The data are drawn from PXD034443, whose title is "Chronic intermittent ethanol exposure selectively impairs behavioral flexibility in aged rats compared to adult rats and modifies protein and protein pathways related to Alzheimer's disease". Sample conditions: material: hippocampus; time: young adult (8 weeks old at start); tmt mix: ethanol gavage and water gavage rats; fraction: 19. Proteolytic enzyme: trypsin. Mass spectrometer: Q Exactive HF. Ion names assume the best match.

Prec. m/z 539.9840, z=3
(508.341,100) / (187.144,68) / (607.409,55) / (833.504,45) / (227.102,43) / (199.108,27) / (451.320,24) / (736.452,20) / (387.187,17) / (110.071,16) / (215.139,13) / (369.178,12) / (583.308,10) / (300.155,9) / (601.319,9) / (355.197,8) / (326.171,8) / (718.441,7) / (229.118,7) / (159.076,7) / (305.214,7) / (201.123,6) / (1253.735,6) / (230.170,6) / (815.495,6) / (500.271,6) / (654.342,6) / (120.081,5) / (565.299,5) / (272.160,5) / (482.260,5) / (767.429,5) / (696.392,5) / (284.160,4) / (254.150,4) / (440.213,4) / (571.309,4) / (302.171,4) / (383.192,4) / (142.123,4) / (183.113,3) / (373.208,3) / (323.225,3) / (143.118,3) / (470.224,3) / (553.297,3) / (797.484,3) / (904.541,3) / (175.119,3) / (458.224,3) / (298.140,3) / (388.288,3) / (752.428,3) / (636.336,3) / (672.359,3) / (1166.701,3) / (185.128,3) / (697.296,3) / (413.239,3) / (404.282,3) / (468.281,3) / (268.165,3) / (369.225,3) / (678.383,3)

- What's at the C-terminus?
  The residue is lysine (K).

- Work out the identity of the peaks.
  y1 = 451.320, y2 = 508.341, y3 = 607.409, y4 = 736.452, y5 = 833.504, y6 = 904.541, b2 = 215.139, b3 = 302.171, b4 = 373.208, b6 = 601.319, y4-H2O = 718.441, y5-H2O = 815.495, b3-H2O = 284.160, b4-H2O = 355.197, b5-H2O = 468.281, b6-H2O = 583.308, b7-H2O = 696.392, b8-H2O = 767.429, a2 = 187.144, internal SA = 159.076, internal IS-H2O = 183.113, internal AL = 185.128, internal PE-CO = 199.108, internal IS = 201.123, internal PE = 227.102, internal LD = 229.118, internal ISA-H2O = 254.150, internal ISA = 272.160, internal APE = 298.140, internal ALD = 300.155, internal PEV = 326.171, internal PEVG = 383.192, internal SALD = 387.187, internal ALDL = 413.239, intact tag = 305.214

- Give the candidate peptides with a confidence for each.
  TISALDLAPEVGK[TMTpro], 99%

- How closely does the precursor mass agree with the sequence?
  Against the calculated m/z of 539.9843, the error is -0.5 ppm.

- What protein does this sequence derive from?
  WD repeat domain 54 (Wdr54, D3ZX63), residues 254 to 266; it is shared, with other genes numbering 1.